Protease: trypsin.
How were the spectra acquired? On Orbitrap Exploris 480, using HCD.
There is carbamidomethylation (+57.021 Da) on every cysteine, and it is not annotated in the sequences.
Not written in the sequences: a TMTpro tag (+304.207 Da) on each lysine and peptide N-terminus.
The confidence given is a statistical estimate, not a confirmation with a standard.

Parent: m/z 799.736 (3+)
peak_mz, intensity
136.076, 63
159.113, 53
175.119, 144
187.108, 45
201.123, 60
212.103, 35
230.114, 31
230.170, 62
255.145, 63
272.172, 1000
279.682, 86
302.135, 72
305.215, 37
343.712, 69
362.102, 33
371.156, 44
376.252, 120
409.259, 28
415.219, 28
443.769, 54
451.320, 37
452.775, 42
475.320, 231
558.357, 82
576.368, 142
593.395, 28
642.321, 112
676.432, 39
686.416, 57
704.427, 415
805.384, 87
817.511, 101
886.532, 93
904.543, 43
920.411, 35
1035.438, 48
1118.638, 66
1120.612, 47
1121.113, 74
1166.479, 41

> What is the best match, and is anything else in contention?
1) AVTQISVDLMDDYPASDPR (0.99)

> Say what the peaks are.
y1 (175.119) | y2 (272.172) | y6 (642.321) | y7 (805.384) | y8 (920.411) | y9 (1035.438) | y10 (1166.479) | b1 (376.252) | b2 (475.320) | b3 (576.368) | b4 (704.427) | b5 (817.511) | b6 (904.543) | b8 (1118.638) | y2-17 (255.145) | b3-18 (558.357) | b4-18 (686.416) | b6-18 (886.532) | a4 (676.432) | internal SV-28 (159.113) | internal SV (187.108) | internal VT (201.123) | internal TQ-18 (212.103) | internal TQ (230.114) | internal SVD (302.135) | internal MDD (362.102) | internal PASD (371.156) | internal ISVD (415.219) | imm. Y (136.076) | whole tag (305.215)

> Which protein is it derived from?
Nuclear pore complex protein Nup133 (NUP133, Q8WUM0), residues 560 to 578.

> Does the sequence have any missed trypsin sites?
None were missed.

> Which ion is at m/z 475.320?
Identity of m/z 475.320: b2 - the first 2 residues (AV), charge 1+.